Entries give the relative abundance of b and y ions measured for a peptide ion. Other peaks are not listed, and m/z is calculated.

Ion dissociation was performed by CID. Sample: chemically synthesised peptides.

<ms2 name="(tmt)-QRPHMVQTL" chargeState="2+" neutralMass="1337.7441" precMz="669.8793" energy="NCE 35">
<mass>233.150 358.229 361.208 374.724 440.245 460.277 489.779 491.269 514.330 553.808 591.317 604.332 611.383 748.442 825.429 879.482 978.550 981.530 1106.609</mass>
<abundance>1 5 3 8 18 2 34 2 15 100 13 51 6 8 14 7 15 5 3</abundance>
<label>"y(2)" "b(1)" "y(3)" "b(4)²⁺" "b(5)²⁺" "y(4)" "b(6)²⁺" "y(8)²⁺" "b(2)" "b(7)²⁺" "y(5)" "b(8)²⁺" "b(3)" "b(4)" "y(7)" "b(5)" "b(6)" "y(8)" "b(7)"</label>
</ms2>

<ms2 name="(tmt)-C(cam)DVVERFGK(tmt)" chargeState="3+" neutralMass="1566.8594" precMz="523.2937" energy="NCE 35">
<mass>290.686 368.737 376.276 390.201 433.297 482.793 494.758 505.228 532.327 568.292 580.366 589.840 596.803 604.296 703.365 832.407</mass>
<abundance>1 43 5 3 23 3 23 60 100 2 31 9 2 13 13 12</abundance>
<label>"y(3)²⁺" "y(4)²⁺" "y(1)" "b(1)" "y(2)" "y(6)²⁺" "b(6)²⁺" "b(2)" "y(7)²⁺" "b(7)²⁺" "y(3)" "y(8)²⁺" "b(8)²⁺" "b(3)" "b(4)" "b(5)"</label>
</ms2>

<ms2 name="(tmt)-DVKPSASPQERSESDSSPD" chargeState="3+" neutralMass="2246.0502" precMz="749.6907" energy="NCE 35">
<mass>231.098 318.130 457.761 554.723 570.317 572.361 607.221 618.752 634.838 667.279 669.413 710.795 712.888 736.263 820.926 838.356 864.442 914.514 921.955 965.471 1008.987 1011.567</mass>
<abundance>8 1 3 1 2 4 2 1 3 11 1 6 5 2 7 4 3 2 6 9 100 6</abundance>
<label>"y(2)" "y(3)" "b(7)²⁺" "y(10)²⁺" "b(9)²⁺" "b(3)" "y(6)" "y(11)²⁺" "b(10)²⁺" "y(12)²⁺" "b(4)" "y(13)²⁺" "b(11)²⁺" "y(7)" "b(13)²⁺" "y(16)²⁺" "b(14)²⁺" "b(7)" "b(15)²⁺" "b(16)²⁺" "b(17)²⁺" "b(8)"</label>
</ms2>

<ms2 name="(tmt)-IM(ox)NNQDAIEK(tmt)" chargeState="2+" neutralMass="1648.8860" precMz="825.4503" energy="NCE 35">
<mass>343.254 376.276 490.290 505.318 604.333 618.402 654.327 689.440 718.376 804.466 846.434 932.525 961.461 1032.498 1046.568 1145.582 1160.611 1274.625 1307.646</mass>
<abundance>12 31 4 21 3 8 3 100 5 13 3 6 55 4 5 11 11 20 9</abundance>
<label>"b(1)" "y(1)" "b(2)" "y(2)" "b(3)" "y(3)" "y(9)²⁺" "y(4)" "b(4)" "y(5)" "b(5)" "y(6)" "b(6)" "b(7)" "y(7)" "b(8)" "y(8)" "b(9)" "y(9)"</label>
</ms2>

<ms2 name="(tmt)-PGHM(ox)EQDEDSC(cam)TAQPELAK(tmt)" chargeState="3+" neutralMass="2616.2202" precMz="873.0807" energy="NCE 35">
<mass>376.276 393.750 447.313 521.303 560.397 585.258 642.772 668.339 686.288 689.440 766.303 786.492 797.381 816.827 846.901 852.346 914.551 916.375 964.901 985.588 1029.422 1040.467 1086.636 1121.483 1169.509 1284.536 1371.568 1703.684</mass>
<abundance>4 2 5 1 4 1 4 1 3 2 5 75 1 8 1 14 7 100 1 3 3 3 9 6 1 3 1 1</abundance>
<label>"y(1)" "y(5)²⁺" "y(2)" "b(3)" "y(3)" "b(8)²⁺" "b(9)²⁺" "b(4)" "b(10)²⁺" "y(4)" "b(11)²⁺" "y(5)" "b(5)" "b(12)²⁺" "y(13)²⁺" "b(13)²⁺" "y(6)" "b(14)²⁺" "b(15)²⁺" "y(7)" "b(16)²⁺" "b(7)" "y(8)" "b(18)²⁺" "b(8)" "b(9)" "b(10)" "b(13)"</label>
</ms2>

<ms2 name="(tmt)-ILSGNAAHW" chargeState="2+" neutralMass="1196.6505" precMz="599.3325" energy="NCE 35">
<mass>342.156 343.254 413.193 428.209 456.338 497.288 543.370 655.295 714.435 742.327 785.472 855.411 856.509 993.568</mass>
<abundance>23 6 3 2 4 86 3 1 7 2 16 8 100 2</abundance>
<label>"y(2)" "b(1)" "y(3)" "y(8)²⁺" "b(2)" "b(8)²⁺" "b(3)" "y(6)" "b(5)" "y(7)" "b(6)" "y(8)" "b(7)" "b(8)"</label>
</ms2>

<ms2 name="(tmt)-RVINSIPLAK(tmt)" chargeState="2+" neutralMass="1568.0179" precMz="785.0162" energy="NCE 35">
<mass>376.276 386.271 400.253 447.313 456.795 485.340 505.321 560.397 561.863 597.382 598.424 657.450 712.467 770.534 799.499 857.566 912.583 971.609 1009.636 1084.693 1122.720 1183.761 1193.757</mass>
<abundance>27 9 2 17 3 3 3 4 3 4 5 100 7 12 9 8 36 9 2 9 9 11 21</abundance>
<label>"y(1)" "b(1)" "b(5)²⁺" "y(2)" "b(6)²⁺" "b(2)" "b(7)²⁺" "y(3)" "b(8)²⁺" "b(9)²⁺" "b(3)" "y(4)" "b(4)" "y(5)" "b(5)" "y(6)" "b(6)" "y(7)" "b(7)" "y(8)" "b(8)" "y(9)" "b(9)"</label>
</ms2>

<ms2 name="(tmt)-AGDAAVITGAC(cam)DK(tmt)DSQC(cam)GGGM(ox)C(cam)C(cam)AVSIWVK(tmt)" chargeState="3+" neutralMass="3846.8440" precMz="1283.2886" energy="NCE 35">
<mass>376.276 473.256 475.344 544.293 615.330 661.423 714.398 774.508 827.482 844.956 861.540 902.469 928.530 945.985 960.608 985.552 1010.015 1031.645 1056.589 1090.030 1118.541 1147.051 1175.562 1191.676 1216.619 1259.110 1331.646 1351.706 1396.639 1409.110 1444.629 1460.668 1494.163 1511.192 1537.679 1567.734 1594.221 1669.806 1687.261 1688.305 1688.904 1736.795 1774.329 1803.931</mass>
<abundance>13 80 13 20 27 53 40 13 33 13 53 100 20 7 13 7 20 7 13 27 13 13 13 13 20 53 73 13 13 7 13 13 27 20 7 33 7 7 20 40 67 33 7 13</abundance>
<label>"y(1)" "b(3)" "y(2)" "b(4)" "b(5)" "y(3)" "b(6)" "y(4)" "b(7)" "b(13)²⁺" "y(5)" "b(14)²⁺" "b(8)" "b(15)²⁺" "y(6)" "b(9)" "b(16)²⁺" "y(7)" "b(10)" "b(17)²⁺" "b(18)²⁺" "b(19)²⁺" "b(20)²⁺" "y(8)" "b(11)" "y(18)²⁺" "b(12)" "y(9)" "y(20)²⁺" "b(23)²⁺" "b(24)²⁺" "y(22)²⁺" "b(25)²⁺" "y(23)²⁺" "b(26)²⁺" "y(24)²⁺" "b(27)²⁺" "y(13)" "b(28)²⁺" "y(27)²⁺" "b(13)" "b(29)²⁺" "y(29)²⁺" "b(14)"</label>
</ms2>

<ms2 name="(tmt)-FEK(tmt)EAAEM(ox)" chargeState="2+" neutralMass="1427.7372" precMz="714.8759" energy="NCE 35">
<mass>366.133 377.239 496.794 506.281 532.313 566.213 567.832 632.353 863.539 923.471 992.582 1052.513 1063.619 1134.656 1263.698</mass>
<abundance>1 4 36 14 19 1 47 100 2 8 4 4 5 5 4</abundance>
<label>"y(3)" "b(1)" "b(4)²⁺" "b(2)" "b(5)²⁺" "y(5)" "b(6)²⁺" "b(7)²⁺" "b(3)" "y(6)" "b(4)" "y(7)" "b(5)" "b(6)" "b(7)"</label>
</ms2>

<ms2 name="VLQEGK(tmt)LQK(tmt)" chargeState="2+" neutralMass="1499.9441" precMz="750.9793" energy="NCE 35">
<mass>341.218 376.276 442.774 470.261 487.842 499.316 504.334 516.352 563.345 580.874 617.418 644.903 701.445 884.540 974.676 997.624 1031.698 1125.683 1160.740 1288.799</mass>
<abundance>2 39 1 3 13 2 20 100 10 38 27 82 45 28 5 27 22 31 13 3</abundance>
<label>"b(3)" "y(1)" "b(6)²⁺" "b(4)" "y(4)²⁺" "b(7)²⁺" "y(2)" "y(5)²⁺" "b(8)²⁺" "y(6)²⁺" "y(3)" "y(7)²⁺" "y(8)²⁺" "b(6)" "y(4)" "b(7)" "y(5)" "b(8)" "y(6)" "y(7)"</label>
</ms2>

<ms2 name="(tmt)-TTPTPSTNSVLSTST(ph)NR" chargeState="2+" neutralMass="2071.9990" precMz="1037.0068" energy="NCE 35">
<mass>289.162 331.218 432.266 470.176 479.224 522.740 529.318 557.208 630.366 658.256 673.801 722.327 727.419 745.288 772.851 814.451 821.378 858.372 871.901 915.498 957.440 1029.541 1044.472 1116.573 1158.515 1215.642 1259.563 1328.726 1346.595 1415.758 1443.648 1516.806 1544.695 1603.838 1641.748 1742.796 1784.852 1898.895</mass>
<abundance>2 21 48 3 4 5 5 12 63 19 10 15 28 27 71 14 4 31 39 19 100 9 3 13 5 45 11 78 21 20 41 16 21 6 51 5 9 19</abundance>
<label>"y(2)" "b(1)" "b(2)" "y(3)" "y(8)²⁺" "y(9)²⁺" "b(3)" "y(4)" "b(4)" "y(5)" "y(12)²⁺" "y(13)²⁺" "b(5)" "y(6)" "y(14)²⁺" "b(6)" "y(15)²⁺" "y(7)" "y(16)²⁺" "b(7)" "y(8)" "b(8)" "y(9)" "b(9)" "y(10)" "b(10)" "y(11)" "b(11)" "y(12)" "b(12)" "y(13)" "b(13)" "y(14)" "b(14)" "y(15)" "y(16)" "b(15)" "b(16)"</label>
</ms2>

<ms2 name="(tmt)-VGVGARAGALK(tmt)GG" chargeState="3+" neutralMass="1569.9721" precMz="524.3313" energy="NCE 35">
<mass>302.205 329.239 385.248 386.260 420.766 449.277 479.803 484.796 485.328 490.319 541.338 542.350 543.833 593.367 603.403 613.387 621.878 674.440 731.461 802.498 1081.668 1086.658</mass>
<abundance>2 12 29 12 5 18 2 4 16 32 3 18 15 8 20 17 100 7 18 23 1 3</abundance>
<label>"y(4)²⁺" "b(1)" "b(6)²⁺" "b(2)" "b(7)²⁺" "b(8)²⁺" "y(8)²⁺" "b(9)²⁺" "b(3)" "y(3)" "b(10)²⁺" "b(4)" "y(10)²⁺" "y(11)²⁺" "y(4)" "b(5)" "y(12)²⁺" "y(5)" "y(6)" "y(7)" "b(10)" "y(10)"</label>
</ms2>

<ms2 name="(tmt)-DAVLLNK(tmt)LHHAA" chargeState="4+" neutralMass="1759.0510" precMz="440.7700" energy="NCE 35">
<mass>161.092 274.651 298.151 302.522 340.536 345.197 378.231 415.926 416.234 435.210 453.280 472.628 488.310 510.301 515.303 533.996 548.294 557.675 566.843 606.889 623.385 628.387 663.431 731.961 741.471 836.009</mass>
<abundance>1 4 6 1 2 2 24 2 57 2 12 7 6 52 60 34 11 13 100 7 48 48 2 3 3 1</abundance>
<label>"y(2)" "y(5)²⁺" "y(3)" "y(6)³⁺" "y(7)³⁺" "b(1)" "y(8)³⁺" "y(9)³⁺" "b(2)" "y(4)" "y(6)²⁺" "y(11)³⁺" "b(9)³⁺" "y(7)²⁺" "b(3)" "b(10)³⁺" "y(5)" "b(11)³⁺" "y(8)²⁺" "b(7)²⁺" "y(9)²⁺" "b(4)" "b(8)²⁺" "b(9)²⁺" "b(5)" "b(11)²⁺"</label>
</ms2>